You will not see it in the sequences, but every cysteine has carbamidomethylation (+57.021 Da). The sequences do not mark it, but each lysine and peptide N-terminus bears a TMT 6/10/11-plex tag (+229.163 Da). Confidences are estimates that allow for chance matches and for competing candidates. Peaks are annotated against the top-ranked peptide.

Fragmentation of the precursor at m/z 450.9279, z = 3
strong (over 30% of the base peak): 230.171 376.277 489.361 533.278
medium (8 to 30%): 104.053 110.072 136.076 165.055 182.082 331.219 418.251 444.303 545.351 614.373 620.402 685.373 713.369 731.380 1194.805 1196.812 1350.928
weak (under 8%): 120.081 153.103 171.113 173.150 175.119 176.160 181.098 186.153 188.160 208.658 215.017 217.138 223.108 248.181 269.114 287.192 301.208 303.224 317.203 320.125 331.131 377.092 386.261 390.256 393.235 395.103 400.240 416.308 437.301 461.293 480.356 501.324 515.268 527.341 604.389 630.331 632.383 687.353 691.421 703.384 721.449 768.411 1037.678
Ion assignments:
- b3, 533.28
- y1, 376.28
- intact tag, 230.17
- y2, 489.36
- imm(M), 104.05
- y3, 620.40
- b5-H2O, 713.37
- b5, 731.38
- b2, 418.25
- b1, 317.20
- b4, 630.33
- a5, 703.38
- a2, 390.26
- b2-H2O, 400.24
- y4, 721.45
- b3-H2O, 515.27
Leading candidate: STDPTMIK (confidence 0.99)
Modifications: only the fixed ones; Elemental formula: C53[13C]8H105N11[15N]2O18S; Calculated mass: 1349.7630 Da; Error: -0.9 ppm; Intensity explained: 56%; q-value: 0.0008; Protein match: AP-3 complex subunit beta-1 (AP3B1, O00203); Neutral mass: 1349.762 Da; Stretches of unproven order: none

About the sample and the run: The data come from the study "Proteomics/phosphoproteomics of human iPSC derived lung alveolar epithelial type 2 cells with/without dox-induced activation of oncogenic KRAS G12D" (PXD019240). The sample analysed here came from Homo sapiens. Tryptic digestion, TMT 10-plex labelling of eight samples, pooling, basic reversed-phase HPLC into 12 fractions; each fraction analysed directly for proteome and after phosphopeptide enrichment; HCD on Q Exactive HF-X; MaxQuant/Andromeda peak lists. Recorded for this sample: strain: iPSC line with NKX2-1 GFP and SFTPC tdTomato reporters; material: iPSC-derived alveolar epithelial type 2 cells; genotype: doxycycline-inducible KRAS G12D in AAVS1; extract: whole proteome; tmt mix: doxycycline vs vehicle. The protein sample was treated with trypsin for digestion. The data come from Q Exactive HF-X. Multiply charged fragments may be listed at their singly charged m/z, since the data were charge-deconvoluted.